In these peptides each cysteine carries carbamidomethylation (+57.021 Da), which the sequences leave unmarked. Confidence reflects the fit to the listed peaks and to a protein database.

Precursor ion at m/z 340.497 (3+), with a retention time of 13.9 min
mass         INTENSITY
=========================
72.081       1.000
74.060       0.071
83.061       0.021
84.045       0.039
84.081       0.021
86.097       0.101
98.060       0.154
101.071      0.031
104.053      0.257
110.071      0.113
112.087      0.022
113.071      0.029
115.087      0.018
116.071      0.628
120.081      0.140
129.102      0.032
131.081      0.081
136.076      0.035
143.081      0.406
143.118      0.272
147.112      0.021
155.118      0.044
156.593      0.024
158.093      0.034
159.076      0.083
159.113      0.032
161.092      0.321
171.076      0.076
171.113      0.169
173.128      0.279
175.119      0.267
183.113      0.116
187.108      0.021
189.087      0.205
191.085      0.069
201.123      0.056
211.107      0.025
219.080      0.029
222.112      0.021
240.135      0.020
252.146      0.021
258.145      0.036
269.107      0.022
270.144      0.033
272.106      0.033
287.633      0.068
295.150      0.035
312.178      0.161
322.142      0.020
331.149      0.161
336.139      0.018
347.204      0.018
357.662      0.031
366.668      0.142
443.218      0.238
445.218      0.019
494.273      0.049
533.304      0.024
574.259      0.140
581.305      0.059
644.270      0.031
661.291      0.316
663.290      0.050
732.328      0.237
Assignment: STVASMMHR 99%
Modifications: none; Chemical formula: C40H70N14O13S2; Intensity explained: 72%
Peak annotations: 175.119 y1, 312.178 y2, 156.593 y2++, 443.218 y3, 222.112 y3++, 574.259 y4, 287.633 y4++, 661.291 y5, 331.149 y5++, 732.328 y6, 366.668 y6++, 189.087 b2, 158.093 y1-NH3, 295.150 y2-NH3, 644.270 y5-NH3, 322.142 y5-H2O++, 357.662 y6-H2O++, 171.076 b2-H2O, 270.144 b3-H2O, 161.092 a2, 131.081 internal-AS-CO, 143.118 internal-VA-CO, 159.076 internal-AS, 171.113 internal-VA, 173.128 internal-TV-CO, 183.113 internal-TV-H2O, 191.085 internal-SM-CO, 201.123 internal-TV, 219.080 internal-SM, 240.135 internal-VAS-H2O, 258.145 internal-VAS, 269.107 internal-MH, 72.081 imm. V, 74.060 imm. T, 104.053 imm. M, 110.071 imm. H, 112.087 imm. R-NH3

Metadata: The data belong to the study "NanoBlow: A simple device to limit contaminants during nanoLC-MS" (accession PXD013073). Species: Mus musculus. Sample conditions: material: brain tryptic digest; dose: 500 ng peptide injected. Digestion protease: trypsin. MS instrument: Q Exactive | fragmentation: HCD.